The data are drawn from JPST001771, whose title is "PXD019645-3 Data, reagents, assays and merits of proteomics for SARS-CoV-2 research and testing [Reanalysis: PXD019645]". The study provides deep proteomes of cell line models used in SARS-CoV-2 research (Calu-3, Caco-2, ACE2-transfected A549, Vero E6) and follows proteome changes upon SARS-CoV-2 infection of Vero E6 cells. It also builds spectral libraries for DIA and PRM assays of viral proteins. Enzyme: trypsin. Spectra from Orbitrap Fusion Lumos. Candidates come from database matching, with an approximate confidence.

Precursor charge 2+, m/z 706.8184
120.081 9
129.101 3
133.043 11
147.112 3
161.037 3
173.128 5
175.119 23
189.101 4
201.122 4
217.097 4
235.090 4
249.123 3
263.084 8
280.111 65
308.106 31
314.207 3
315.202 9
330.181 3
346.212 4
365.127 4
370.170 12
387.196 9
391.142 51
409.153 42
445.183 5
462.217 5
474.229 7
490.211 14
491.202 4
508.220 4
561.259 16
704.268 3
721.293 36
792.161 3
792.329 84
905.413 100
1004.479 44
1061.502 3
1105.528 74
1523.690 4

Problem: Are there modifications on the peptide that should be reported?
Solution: Yes. What should be reported: carbamidomethylation on C1 and carbamidomethylation on C7.

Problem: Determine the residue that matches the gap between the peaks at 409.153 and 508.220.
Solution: The residue mass of valine (V) is 99.068, which matches the gap of 99.067.

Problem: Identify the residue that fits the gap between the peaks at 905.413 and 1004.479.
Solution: The match is valine (V): gap 99.066, residue mass 99.068.

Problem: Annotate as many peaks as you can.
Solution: Imm-F at 120.081 | a1 at 133.043 | int TV-CO at 173.128 | y1 at 175.119 | int TV at 201.122 | int FT at 249.123 | a2 at 280.111 | b2 at 308.106 | int TVL at 314.207 | y3-NH3 at 370.170 | y3 at 387.196 | b3-H2O at 391.142 | b3 at 409.153 | y4 at 474.229 | b4-H2O at 490.211 | b4 at 508.220 | y5 at 561.259 | y6-NH3 at 704.268 | y6 at 721.293 | y7 at 792.329 | y8 at 905.413 | y9 at 1004.479 | y10 at 1105.528

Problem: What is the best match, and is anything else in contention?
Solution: C[Carbamidomethyl]FTVLAC[Carbamidomethyl]SSPDR [firm]

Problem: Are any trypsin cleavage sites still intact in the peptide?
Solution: No site was missed.

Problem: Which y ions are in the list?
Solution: y1, y3, y4, y5, y6, y7, y8, y9 and y10.

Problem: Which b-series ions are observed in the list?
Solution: b2, b3 and b4.